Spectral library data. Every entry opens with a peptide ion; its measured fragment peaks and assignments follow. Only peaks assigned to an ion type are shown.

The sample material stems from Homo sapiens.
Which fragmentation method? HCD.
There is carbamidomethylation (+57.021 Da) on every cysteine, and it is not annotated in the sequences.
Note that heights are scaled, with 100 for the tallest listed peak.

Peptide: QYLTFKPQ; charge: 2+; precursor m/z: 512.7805
<peaks>
244.130|100 <y2>,
620.342|34 <y5>,
503.773|33 <parent-H2O(2+)>,
274.119|25 <b2-H2O>,
372.226|23 <y3>,
264.135|22 <a2>,
519.295|20 <y4>,
276.172|20 <internal FK>,
733.426|20 <y6>,
136.076|13 <immonium Y>,
147.077|11 <y1>,
387.205|11 <b3-H2O>,
120.081|10 <immonium F>,
763.418|9 <b6-H2O>,
292.130|8 <b2>,
215.140|6 <internal LT>,
489.237|6 <b4-NH3>,
227.104|6 <y2-NH3>,
430.737|6 <b7-H2O(2+)>,
187.144|5 <internal LT-CO>,
405.214|5 <b3>,
377.220|5 <a3>,
388.189|4 <b3-NH3>,
197.129|4 <internal LT-H2O>,
221.129|4 <internal TF-CO>,
226.156|4 <internal KP>,
490.305|3 <internal LTFK>,
130.050|3 <y1-NH3>,
715.418|3 <y6-H2O>,
358.212|2 <y6-H2O(2+)>,
249.124|2 <internal TF>
</peaks>
Confidence: confident